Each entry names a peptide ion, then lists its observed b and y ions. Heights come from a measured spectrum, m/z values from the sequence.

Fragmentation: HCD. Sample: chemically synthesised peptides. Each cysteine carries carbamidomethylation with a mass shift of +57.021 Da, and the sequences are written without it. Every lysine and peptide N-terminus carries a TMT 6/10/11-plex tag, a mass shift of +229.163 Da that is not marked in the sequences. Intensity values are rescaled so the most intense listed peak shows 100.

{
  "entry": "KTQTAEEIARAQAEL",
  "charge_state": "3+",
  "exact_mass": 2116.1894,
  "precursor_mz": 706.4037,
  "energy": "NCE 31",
  "peakList": [[132.102, 14, "y1"], [261.145, 6, "y2"], [294.218, 18, "b1++"], [332.182, 6, "y3"], [344.742, 18, "b2++"], [408.771, 65, "b3++"], [459.295, 63, "b4++"], [460.240, 2, "y4"], [494.813, 59, "b5++"], [559.335, 73, "b6++"], [587.428, 6, "b1"], [623.856, 100, "b7++"], [680.398, 65, "b8++"], [715.916, 35, "b9++"], [758.416, 27, "y7"], [793.967, 8, "b10++"], [829.486, 6, "b11++"], [871.500, 20, "y8"], [893.515, 16, "b12++"], [929.033, 10, "b13++"], [993.555, 10, "b14++"], [1000.542, 18, "y9"], [1129.585, 16, "y10"], [1200.622, 16, "y11"], [1301.670, 12, "y12"]]
}

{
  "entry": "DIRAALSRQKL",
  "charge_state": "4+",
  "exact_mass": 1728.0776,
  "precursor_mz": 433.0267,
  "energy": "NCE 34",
  "peakList": [[307.695, 2, "b3++"], [345.197, 49, "b1"], [424.608, 16, "y9+++"], [430.779, 3, "y5++"], [435.274, 2, "b6++"], [458.281, 2, "b2"], [462.303, 100, "y10+++"], [478.790, 1, "b7++"], [487.321, 4, "y6++"], [489.360, 2, "y2"], [522.840, 4, "y7++"], [556.841, 1, "b8++"], [558.359, 8, "y8++"], [614.382, 3, "b3"], [617.418, 2, "y3"]]
}

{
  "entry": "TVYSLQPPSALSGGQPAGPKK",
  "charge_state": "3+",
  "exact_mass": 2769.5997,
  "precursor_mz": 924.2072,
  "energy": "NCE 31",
  "peakList": [[430.286, 6, "b2"], [444.308, 6, "y4++"], [528.352, 41, "y6++"], [593.350, 12, "b3"], [680.382, 12, "b4"], [692.919, 12, "y10++"], [793.466, 18, "b5"], [877.022, 6, "y14++"], [887.608, 12, "y4"], [921.524, 94, "b6"], [925.549, 100, "y15++"], [989.578, 6, "y16++"], [1055.698, 41, "y6"], [1297.799, 6, "y9"], [1384.831, 6, "y10"]]
}

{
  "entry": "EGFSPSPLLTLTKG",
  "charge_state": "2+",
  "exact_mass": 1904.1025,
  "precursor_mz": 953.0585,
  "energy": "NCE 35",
  "peakList": [[359.213, 45, "b1"], [416.234, 34, "b2"], [433.297, 34, "y2"], [534.345, 53, "y3"], [563.303, 75, "b3"], [628.395, 3, "y10++"], [647.429, 36, "y4"], [650.335, 100, "b4"], [671.911, 2, "y11++"], [747.387, 2, "b5"], [748.477, 54, "y5"], [834.419, 55, "b6"], [861.561, 32, "y6"], [915.542, 29, "b13++"], [974.645, 6, "y7"], [1044.556, 38, "b8"], [1071.698, 59, "y8"], [1157.640, 32, "b9"], [1255.782, 81, "y10"], [1258.688, 21, "b10"], [1342.814, 30, "y11"], [1371.772, 13, "b11"], [1472.820, 10, "b12"], [1489.883, 9, "y12"], [1546.904, 18, "y13"]]
}

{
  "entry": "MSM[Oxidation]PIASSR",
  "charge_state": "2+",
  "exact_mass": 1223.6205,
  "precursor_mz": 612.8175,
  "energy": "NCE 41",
  "peakList": [[175.119, 100, "y1"], [262.151, 19, "y2"], [349.183, 12, "y3"], [361.211, 61, "b1"], [448.243, 64, "b2"], [533.304, 7, "y5"], [595.278, 43, "b3"], [630.357, 71, "y6"], [805.415, 5, "b5"], [864.424, 1, "y8"], [876.452, 2, "b6"], [963.484, 1, "b7"]]
}

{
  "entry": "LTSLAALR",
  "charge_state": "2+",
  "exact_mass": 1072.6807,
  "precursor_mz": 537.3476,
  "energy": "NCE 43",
  "peakList": [[175.119, 100, "y1"], [288.203, 6, "y2"], [343.254, 23, "b1"], [359.240, 4, "y3"], [430.277, 7, "y4"], [444.302, 11, "b2"], [531.334, 36, "b3"], [543.361, 5, "y5"], [630.393, 9, "y6"], [644.418, 40, "b4"], [715.455, 53, "b5"], [731.441, 20, "y7"], [786.492, 28, "b6"]]
}

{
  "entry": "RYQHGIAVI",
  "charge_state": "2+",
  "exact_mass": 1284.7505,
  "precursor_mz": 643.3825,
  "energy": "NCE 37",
  "peakList": [[132.102, 1, "y1"], [231.170, 4, "y2"], [386.271, 3, "b1"], [407.730, 10, "b4++"], [436.240, 80, "b5++"], [492.782, 76, "b6++"], [528.301, 100, "b7++"], [549.335, 2, "b2"], [577.835, 20, "b8++"], [609.372, 1, "y6"], [677.393, 4, "b3"], [814.452, 3, "b4"], [871.474, 5, "b5"], [984.558, 2, "b6"], [1055.595, 3, "b7"]]
}